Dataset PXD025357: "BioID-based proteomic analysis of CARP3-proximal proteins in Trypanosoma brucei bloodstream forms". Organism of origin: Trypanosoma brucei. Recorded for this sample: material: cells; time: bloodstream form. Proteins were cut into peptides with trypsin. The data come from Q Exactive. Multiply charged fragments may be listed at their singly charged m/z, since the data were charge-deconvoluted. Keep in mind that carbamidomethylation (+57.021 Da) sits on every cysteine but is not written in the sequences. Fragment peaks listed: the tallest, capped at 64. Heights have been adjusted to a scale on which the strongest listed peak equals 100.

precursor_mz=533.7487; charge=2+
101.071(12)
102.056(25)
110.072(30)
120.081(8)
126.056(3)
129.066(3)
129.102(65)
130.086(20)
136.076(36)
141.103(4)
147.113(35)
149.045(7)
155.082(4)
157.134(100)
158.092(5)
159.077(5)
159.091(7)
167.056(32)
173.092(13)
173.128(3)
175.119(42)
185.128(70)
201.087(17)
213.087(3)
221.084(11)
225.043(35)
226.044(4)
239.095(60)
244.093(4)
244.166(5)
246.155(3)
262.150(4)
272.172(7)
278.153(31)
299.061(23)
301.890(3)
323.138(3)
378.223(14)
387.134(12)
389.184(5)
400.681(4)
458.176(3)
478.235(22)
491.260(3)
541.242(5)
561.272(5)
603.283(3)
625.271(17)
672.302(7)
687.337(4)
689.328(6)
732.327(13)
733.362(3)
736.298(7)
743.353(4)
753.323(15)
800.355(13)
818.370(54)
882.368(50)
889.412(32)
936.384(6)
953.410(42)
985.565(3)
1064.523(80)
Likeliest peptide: LAEQM[+15.9949]AEMK
Reliability: high
Modified residues: oxidation on M5; Chemical formula: C43H75N11O16S2; Monoisotopic mass: 1065.4835 Da; Bonds covered: 7 of 8; Neutral mass: 1065.483 Da
Peak identities:
101.071(12) = immonium Q
102.056(25) = immonium E
110.072(30) = unknown
120.081(8) = unknown
126.056(3) = unknown
129.066(3) = unknown
129.102(65) = y1-H2O
130.086(20) = y1-NH3
136.076(36) = unknown
141.103(4) = unknown
147.113(35) = y1
149.045(7) = unknown
155.082(4) = unknown
157.134(100) = a2
158.092(5) = unknown
159.077(5) = unknown
159.091(7) = unknown
167.056(32) = unknown
173.092(13) = unknown
173.128(3) = unknown
175.119(42) = unknown
185.128(70) = b2
201.087(17) = unknown
213.087(3) = unknown
221.084(11) = unknown
225.043(35) = unknown
226.044(4) = unknown
239.095(60) = unknown
244.093(4) = unknown
244.166(5) = unknown
246.155(3) = unknown
262.150(4) = unknown
272.172(7) = unknown
278.153(31) = y2
299.061(23) = unknown
301.890(3) = unknown
323.138(3) = unknown
378.223(14) = unknown
387.134(12) = unknown
389.184(5) = y3-H2O
400.681(4) = unknown
458.176(3) = unknown
478.235(22) = y4
491.260(3) = unknown
541.242(5) = unknown
561.272(5) = y5-CH4SO
603.283(3) = unknown
625.271(17) = y5
672.302(7) = unknown
687.337(4) = unknown
689.328(6) = y6-CH4SO
732.327(13) = unknown
733.362(3) = unknown
736.298(7) = y6-NH3
743.353(4) = unknown
753.323(15) = y6
800.355(13) = unknown
818.370(54) = y7-CH4SO
882.368(50) = y7
889.412(32) = y8-CH4SO
936.384(6) = y8-NH3
953.410(42) = y8
985.565(3) = unknown
1064.523(80) = unknown